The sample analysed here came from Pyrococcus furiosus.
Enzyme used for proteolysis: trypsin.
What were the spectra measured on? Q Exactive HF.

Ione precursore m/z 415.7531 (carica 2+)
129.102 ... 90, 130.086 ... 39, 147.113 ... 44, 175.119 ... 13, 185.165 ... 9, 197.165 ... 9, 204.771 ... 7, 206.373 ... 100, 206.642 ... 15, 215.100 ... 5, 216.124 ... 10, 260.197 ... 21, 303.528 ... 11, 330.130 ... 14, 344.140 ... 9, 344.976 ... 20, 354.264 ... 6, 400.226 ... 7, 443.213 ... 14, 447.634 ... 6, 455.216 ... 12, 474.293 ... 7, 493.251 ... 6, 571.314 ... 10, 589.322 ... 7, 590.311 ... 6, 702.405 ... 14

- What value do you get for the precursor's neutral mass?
  First m/z − 1.00728, then × 2: 829.492 Da.

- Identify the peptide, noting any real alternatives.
  KIDDVIK (firm, 98%)

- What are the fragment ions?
  147.113 y1 | 260.197 y2 | 474.293 y4 | 589.322 y5 | 702.405 y6 | 571.314 b5 | 129.102 y1-H2O | 130.086 y1-NH3 | 455.216 b4-NH3 | 330.130 internal-DDV | 443.213 internal-IDDV

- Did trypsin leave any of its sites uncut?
  Cleavage did not occur after K1; the total is 1.

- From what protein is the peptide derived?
  Xaa-Pro dipeptidase (pepQ, P81535), residues 113 to 119.

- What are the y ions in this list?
  y1, y2, y4, y5 and y6.

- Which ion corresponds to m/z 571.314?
  At m/z 571.314 the ion is b5, which denotes the first 5 residues (KIDDV), charge 1+.